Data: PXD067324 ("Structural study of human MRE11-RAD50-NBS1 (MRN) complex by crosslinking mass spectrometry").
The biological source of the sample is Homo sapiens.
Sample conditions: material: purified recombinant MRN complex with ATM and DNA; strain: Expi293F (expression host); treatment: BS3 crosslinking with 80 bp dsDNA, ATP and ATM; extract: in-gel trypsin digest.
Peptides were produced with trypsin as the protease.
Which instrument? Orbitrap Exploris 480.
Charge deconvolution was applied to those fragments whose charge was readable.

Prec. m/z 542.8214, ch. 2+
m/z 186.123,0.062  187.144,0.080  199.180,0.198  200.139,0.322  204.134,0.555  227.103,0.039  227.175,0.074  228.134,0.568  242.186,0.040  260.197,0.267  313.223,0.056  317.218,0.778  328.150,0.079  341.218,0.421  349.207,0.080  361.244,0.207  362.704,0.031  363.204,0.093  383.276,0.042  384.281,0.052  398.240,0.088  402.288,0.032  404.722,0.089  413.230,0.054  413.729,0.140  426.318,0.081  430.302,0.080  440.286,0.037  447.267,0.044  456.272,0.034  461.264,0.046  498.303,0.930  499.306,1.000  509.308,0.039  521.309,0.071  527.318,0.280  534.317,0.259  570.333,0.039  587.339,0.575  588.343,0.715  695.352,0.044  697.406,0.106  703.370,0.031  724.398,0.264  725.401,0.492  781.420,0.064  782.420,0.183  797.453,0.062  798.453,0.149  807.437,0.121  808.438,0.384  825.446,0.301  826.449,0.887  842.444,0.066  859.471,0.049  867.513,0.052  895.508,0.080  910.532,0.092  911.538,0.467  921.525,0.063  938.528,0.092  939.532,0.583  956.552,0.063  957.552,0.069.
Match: LIRDPETIK (99%)
Modified residues: none
Error: -0.5 ppm
Explained intensity: 26%
Bonds covered: 6 of 8
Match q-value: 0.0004
Peak assignments:
mz,ion
199.180,a2+
227.175,b2+
242.186,y2-H2O+
260.197,y2+
328.150,PET internal
361.244,y3+
362.704,b6++
383.276,b3+
413.230,b7++
498.303,b4+
587.339,y5+
724.398,b6+
797.453,a7+
807.437,b7-H2O+
825.446,b7+
910.532,a8+
938.528,b8+